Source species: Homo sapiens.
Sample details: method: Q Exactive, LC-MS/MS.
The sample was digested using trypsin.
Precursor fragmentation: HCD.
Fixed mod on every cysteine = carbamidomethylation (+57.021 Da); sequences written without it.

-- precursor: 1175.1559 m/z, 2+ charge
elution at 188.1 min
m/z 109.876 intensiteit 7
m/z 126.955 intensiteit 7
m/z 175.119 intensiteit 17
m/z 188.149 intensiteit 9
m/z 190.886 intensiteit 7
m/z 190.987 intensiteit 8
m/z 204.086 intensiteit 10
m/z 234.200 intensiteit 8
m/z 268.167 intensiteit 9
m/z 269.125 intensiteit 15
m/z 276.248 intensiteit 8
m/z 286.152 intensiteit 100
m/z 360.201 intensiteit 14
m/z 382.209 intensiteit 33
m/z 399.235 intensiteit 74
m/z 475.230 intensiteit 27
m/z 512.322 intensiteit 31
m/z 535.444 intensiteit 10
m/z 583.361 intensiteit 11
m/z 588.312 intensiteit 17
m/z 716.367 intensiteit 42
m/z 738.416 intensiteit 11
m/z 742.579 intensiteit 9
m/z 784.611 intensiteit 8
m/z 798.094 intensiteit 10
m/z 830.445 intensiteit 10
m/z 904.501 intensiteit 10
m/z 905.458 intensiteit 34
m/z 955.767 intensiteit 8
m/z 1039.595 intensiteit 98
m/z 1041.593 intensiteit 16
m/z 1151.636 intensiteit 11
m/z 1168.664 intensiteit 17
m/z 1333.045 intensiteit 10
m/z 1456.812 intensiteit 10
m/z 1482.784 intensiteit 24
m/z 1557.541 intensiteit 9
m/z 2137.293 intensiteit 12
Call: [+43.0058]-NKIIAATIENAQPILQIDNAR
ID confidence: 0.99
Modified residues: carbamylation on the N-terminus; Molecular formula: C101H173N31O33; Calculated monoisotopic mass: 2348.2812 Da; Precursor mass error: +6.8 ppm; Explained intensity: 63%; Protein: Keratin, type I cytoskeletal 16 (KRT16, P08779)
Assigned peaks: 175.119 [y1], 360.201 [y3], 475.230 [y4], 588.312 [y5], 716.367 [y6], 1039.595 [y9], 286.152 [b2], 399.235 [b3], 512.322 [b4], 583.361 [b5], 269.125 [b2-17], 382.209 [b3-17], 738.416 [b7-17]